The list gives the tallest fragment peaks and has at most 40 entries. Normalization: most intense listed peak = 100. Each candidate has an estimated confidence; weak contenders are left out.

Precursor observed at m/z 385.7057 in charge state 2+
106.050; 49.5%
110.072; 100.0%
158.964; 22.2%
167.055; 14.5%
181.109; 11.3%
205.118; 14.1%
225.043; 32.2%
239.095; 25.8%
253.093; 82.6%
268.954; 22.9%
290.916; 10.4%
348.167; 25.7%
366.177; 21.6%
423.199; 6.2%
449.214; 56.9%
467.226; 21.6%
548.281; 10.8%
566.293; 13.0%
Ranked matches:
* HDITVVS - 99%
Mods: none; Formula: C33H55N9O12; Precursor mass error: -0.2 ppm; Intensity explained: 73%; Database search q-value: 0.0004; Protein match: Pro-epidermal growth factor (Egf, P07522); Protein positions: 1034-1040; Observed mass: 769.397 Da; Specificity: one end was not made by the enzyme; Order not shown by the fragments: H1-D2
Ion assignments: 106.050 = y1, 205.118 = y2, 253.093 = b2, 366.177 = b3, 467.226 = b4, 566.293 = b5, 348.167 = b3-H2O, 449.214 = b4-H2O, 548.281 = b5-H2O, 110.072 = imm(H)

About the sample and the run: Species: Rattus norvegicus. The study defines the protein composition of scent marks deposited by female rats and compares it with voided urine and clitoral gland extracts to identify the tissue origin of scent proteins. Samples come from Brown Norway and Wistar Han laboratory females and from wild-caught females, and were analysed by label-free quantitative proteomics. The sample: method: nanoLC-MS/MS, data-dependent acquisition, label-free. Protease: trypsin.